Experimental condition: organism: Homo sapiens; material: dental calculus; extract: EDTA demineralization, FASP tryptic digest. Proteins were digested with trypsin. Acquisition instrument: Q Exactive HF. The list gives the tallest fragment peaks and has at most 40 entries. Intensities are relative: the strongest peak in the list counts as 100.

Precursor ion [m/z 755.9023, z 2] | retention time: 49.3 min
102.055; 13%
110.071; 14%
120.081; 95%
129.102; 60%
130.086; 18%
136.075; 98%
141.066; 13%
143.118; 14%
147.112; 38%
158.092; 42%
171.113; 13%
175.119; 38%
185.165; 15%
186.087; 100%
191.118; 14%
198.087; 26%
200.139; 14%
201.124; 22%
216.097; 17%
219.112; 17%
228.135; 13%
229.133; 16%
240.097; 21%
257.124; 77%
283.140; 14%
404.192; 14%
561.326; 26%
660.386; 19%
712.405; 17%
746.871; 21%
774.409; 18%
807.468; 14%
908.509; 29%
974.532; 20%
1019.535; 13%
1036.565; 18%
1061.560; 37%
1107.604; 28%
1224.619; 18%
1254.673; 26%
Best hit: NAAFAQTFVTDVVK
Certainty: 0.99
Modifications: none; Error: +4.8 ppm; Cleavages seen: 9 of 13; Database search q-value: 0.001; Order not fixed by the main ion series: N1-A2, T10-V13
Annotated peaks: 120.081 = imm(F) | 129.102 = y1-H2O+ | 130.086 = y1-NH3+ | 147.112 = y1+ | 158.092 = a2+ | 186.087 = b2+ | 191.118 = int AF-CO | 201.124 = int VT | 219.112 = int AF | 240.097 = b3-NH3+ | 257.124 = b3+ | 404.192 = b4+ | 561.326 = y5+ | 660.386 = y6+ | 807.468 = y7+ | 908.509 = y8+ | 1019.535 = y9-NH3+ | 1036.565 = y9+ | 1107.604 = y10+ | 1254.673 = y11+